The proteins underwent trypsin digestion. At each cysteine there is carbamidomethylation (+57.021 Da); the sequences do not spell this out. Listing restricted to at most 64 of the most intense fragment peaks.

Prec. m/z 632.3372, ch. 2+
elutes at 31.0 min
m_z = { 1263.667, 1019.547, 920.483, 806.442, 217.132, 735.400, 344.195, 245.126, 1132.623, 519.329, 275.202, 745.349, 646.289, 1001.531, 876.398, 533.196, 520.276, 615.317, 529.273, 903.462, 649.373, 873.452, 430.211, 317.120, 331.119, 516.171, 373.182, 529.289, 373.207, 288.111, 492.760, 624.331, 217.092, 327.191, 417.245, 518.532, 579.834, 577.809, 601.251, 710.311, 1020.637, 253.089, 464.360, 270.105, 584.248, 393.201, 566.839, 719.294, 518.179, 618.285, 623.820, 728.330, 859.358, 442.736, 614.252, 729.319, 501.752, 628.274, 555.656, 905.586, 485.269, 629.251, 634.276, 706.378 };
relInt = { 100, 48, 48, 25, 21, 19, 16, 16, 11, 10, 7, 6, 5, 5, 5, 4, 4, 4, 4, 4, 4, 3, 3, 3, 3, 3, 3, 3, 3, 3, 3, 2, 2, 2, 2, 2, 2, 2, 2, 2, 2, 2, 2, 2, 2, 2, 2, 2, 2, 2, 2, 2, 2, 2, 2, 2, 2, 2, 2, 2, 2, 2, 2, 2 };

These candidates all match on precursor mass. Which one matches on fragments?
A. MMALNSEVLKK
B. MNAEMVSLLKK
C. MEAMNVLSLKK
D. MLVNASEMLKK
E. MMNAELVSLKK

The peptide is MLVNASEMLKK (D).

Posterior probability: 99%
Identified fragments:
217.132: a2
245.126: b2
275.202: y2
344.195: b3
519.329: y4
529.273: b5
623.820: p-NH3++
728.330: b7-NH3
735.400: y6
745.349: b7
806.442: y7
859.358: b8-NH3
876.398: b8
903.462: y8-NH3
920.483: y8
1001.531: y9-H2O
1019.547: y9
1132.623: y10
1263.667: p